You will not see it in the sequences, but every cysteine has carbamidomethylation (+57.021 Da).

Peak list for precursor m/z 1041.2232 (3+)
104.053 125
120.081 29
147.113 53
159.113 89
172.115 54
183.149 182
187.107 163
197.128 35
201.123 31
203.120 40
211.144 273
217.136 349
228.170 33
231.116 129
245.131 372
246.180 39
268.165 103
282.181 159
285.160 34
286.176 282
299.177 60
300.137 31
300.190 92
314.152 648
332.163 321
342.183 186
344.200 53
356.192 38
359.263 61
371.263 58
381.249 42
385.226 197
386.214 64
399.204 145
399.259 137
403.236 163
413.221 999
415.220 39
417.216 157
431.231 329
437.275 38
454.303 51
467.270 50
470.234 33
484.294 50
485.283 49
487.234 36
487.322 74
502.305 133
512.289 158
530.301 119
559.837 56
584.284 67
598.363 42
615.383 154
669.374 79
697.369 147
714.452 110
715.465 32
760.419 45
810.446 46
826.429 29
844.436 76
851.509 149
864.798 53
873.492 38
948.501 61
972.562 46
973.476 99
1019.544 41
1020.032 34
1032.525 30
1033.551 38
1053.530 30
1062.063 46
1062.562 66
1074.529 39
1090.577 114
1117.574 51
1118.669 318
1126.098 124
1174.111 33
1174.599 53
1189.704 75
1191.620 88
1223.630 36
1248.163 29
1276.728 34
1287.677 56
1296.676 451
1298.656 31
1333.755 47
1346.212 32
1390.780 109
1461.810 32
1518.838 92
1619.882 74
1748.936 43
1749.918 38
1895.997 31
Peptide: MLSVVPLMAGGGLFETGAGGSAPK(ac)HVQQLVK
Estimated confidence: near certain, 99%
Elemental formula: C139H229N37O40S2 | Calculated monoisotopic mass: 3120.6464 Da | Share of listed intensity explained: 77% | Bonds covered: 27 of 30 | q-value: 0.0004 | Protein's organism: Streptomyces coelicolor
Peak labels: 104.053 imm. M; 120.081 imm. F; 147.113 y1+; 159.113 internal-SV-CO; 183.149 internal-PL-CO; 187.107 internal-SV; 197.128 internal-VP; 201.123 internal-LS; 211.144 internal-PL; 217.136 a2+; 228.170 y2-H2O+; 245.131 b2+; 246.180 y2+; 268.165 internal-PK(ac); 282.181 internal-LSV-H2O; 286.176 internal-SVV; 300.190 internal-LSV; 314.152 b3-H2O+; 332.163 b3+; 342.183 internal-PLM; 356.192 internal-VQQ; 359.263 y3+; 399.259 internal-LSVV; 403.236 a4+; 413.221 b4-H2O+; 431.231 b4+; 487.322 y4+; 502.305 a5+; 512.289 b5-H2O+; 530.301 b5+; 559.837 y9++; 598.363 y5-NH3+; 615.383 y5+; 714.452 y6+; 810.446 y16++; 851.509 y7+; 948.501 y18++; 1033.551 y20++; 1062.063 y21++; 1062.562 y21++ M+1; 1090.577 y22++; 1117.574 y23-NH3++; 1118.669 y9+; 1126.098 y23++; 1189.704 y10+; 1191.620 y24++; 1248.163 y25++; 1276.728 y11+; 1287.677 y26-H2O++; 1296.676 y26++; 1333.755 y12+; 1346.212 y27++; 1390.780 y13+; 1461.810 y14+; 1518.838 y15+; 1619.882 y16+; 1748.936 y17+; 1895.997 y18+

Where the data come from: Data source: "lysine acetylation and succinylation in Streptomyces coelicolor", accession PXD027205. Organism: Streptomyces coelicolor. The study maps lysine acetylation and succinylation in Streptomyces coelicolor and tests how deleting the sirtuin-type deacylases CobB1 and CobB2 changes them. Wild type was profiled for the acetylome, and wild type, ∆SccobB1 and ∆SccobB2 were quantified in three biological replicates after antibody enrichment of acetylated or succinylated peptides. Conditions of this sample: strain: M145; material: mycelium cells; medium: TSB with 50 mM glucose; time: log phase, 2 days. Digest: trypsin. Instrument: Q Exactive HF-X (fragmentation by HCD).